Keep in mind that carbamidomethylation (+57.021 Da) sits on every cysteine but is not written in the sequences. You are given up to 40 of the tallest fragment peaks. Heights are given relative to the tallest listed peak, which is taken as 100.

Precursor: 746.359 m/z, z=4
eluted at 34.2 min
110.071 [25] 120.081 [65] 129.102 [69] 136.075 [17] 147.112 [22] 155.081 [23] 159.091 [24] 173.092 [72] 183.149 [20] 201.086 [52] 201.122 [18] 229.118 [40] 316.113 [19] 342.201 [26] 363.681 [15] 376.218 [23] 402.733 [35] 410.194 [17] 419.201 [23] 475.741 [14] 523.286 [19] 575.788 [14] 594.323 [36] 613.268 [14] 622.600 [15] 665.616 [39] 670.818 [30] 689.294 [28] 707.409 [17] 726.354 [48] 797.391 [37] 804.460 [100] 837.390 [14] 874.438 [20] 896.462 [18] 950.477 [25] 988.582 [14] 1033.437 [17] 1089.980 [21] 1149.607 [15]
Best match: AEDWKKGDTFSCM[Oxidation]VGHEALPLAFTQK (probable)
Modified residues: oxidation on M13; Formula: C132H200N34O41S2; Monoisotopic mass: 2981.4052 Da; Bonds covered: 11 of 25; Species: Homo sapiens; Observed mass: 2981.407 Da; Residues the ladder does not order: A1-E2, W4-H16, T24-Q25
Peak annotations: y1 147.112, y3 376.218, y4 523.286, y5 594.323, y6 707.409, y7 804.460, y7²⁺ 402.733, y9 988.582, b2 201.086, b3 316.113, b16³⁺ 622.600, b17³⁺ 665.616, b18²⁺ 1033.437, b18³⁺ 689.294, b19²⁺ 1089.980, y1-H2O 129.102, b7-H2O 797.391, a2 173.092, Imm-H 110.071, Imm-F 120.081, Imm-W 159.091

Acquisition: Sample species: Homo sapiens. The sample: material: urine; clinical group: healthy; extract: protein fraction (ultrafiltration retentate, digested); fraction: fraction 7-9; method: LC-MS/MS, Q Exactive. Peptide fragmentation: HCD.